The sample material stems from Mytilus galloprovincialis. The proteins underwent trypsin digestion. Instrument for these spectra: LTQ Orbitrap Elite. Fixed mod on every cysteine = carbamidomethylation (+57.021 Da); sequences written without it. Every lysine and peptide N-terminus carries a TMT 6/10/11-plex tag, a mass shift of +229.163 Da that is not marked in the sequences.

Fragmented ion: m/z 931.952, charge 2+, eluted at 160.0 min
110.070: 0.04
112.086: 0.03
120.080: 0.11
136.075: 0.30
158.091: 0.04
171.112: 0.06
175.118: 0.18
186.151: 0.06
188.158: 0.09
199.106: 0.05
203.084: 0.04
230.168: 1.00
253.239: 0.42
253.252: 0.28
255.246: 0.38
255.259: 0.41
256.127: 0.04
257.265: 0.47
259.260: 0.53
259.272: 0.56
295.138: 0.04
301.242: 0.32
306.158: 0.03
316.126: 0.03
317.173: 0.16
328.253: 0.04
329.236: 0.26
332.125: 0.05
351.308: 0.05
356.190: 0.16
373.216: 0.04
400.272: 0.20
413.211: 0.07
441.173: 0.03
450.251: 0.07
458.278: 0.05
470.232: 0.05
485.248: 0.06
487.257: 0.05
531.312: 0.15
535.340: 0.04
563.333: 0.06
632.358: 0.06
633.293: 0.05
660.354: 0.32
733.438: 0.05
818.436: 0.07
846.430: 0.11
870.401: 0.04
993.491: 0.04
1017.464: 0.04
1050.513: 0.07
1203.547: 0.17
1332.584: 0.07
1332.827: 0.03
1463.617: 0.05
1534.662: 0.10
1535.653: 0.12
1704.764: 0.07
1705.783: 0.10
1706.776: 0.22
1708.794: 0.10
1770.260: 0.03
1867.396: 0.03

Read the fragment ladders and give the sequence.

From precursor m/z 931.952 and charge 2+, the neutral mass comes to 1861.889 Da.

Here is the y series, read from the C-terminus and starting from water plus a proton (19.018):
y1 175.118: +156.100 = R
y3 373.216: +198.098 = maybe P + T; order not shown
y ion 487.257: +114.041 = possibly N, or G + G
y ion 870.401: +383.144 = residues not identified by this step
y ion 1017.464: +147.063 = F
y ion 1203.547: +186.083 = W
y ion 1332.584: +129.037 = E
y ion 1463.617: +131.033 = M
y ion 1534.662: +71.045 = A
Taking the last y ion from MH+ leaves 328.23 = V with the terminal +229.16

b series, read from the N-terminus, beginning at a proton (1.007):
b1 329.236: +328.229 = V with the terminal +229.16
b2 400.272: +71.036 = A
b3 531.312: +131.040 = M
b4 660.354: +129.042 = E
b5 846.430: +186.076 = W
b6 993.491: +147.061 = F
b7 1050.513: +57.022 = G

Joining the ladders at b 1050.513 and y 487.257: 326.13 = possibly Y + Y

The steps fix VAMEWFG[gap 326.13][gap 114.041][gap 198.098]R, where a mass stands for residues that they leave open.

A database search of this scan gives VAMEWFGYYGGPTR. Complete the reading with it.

Gap 326.13 -> YY (326.127)
Gap 114.041 -> GG (114.043)
Gap 198.098 -> PT (198.100)
Whole peptide: calculated 1861.902 Da, measured 1861.889.

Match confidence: 0.99
Annotated peaks:
ion	m/z
R-NH3 immonium	112.086
F immonium	120.080
Y immonium	136.075
y1-NH3	158.091
y1	175.118
intact tag	230.168
internal GPT	256.127
a1	301.242
b1	329.236
internal AME	332.125
y3-NH3	356.190
y3	373.216
b2	400.272
y4-NH3	413.211
internal GYYG	441.173
y5-NH3	470.232
y5	487.257
b3	531.312
a4	632.358
y6-NH3	633.293
b4	660.354
a5	818.436
b5	846.430
y8	870.401
b6	993.491
y9	1017.464
b7	1050.513
y10	1203.547
y11	1332.584
y12	1463.617
y13	1534.662
y13 M+1	1535.653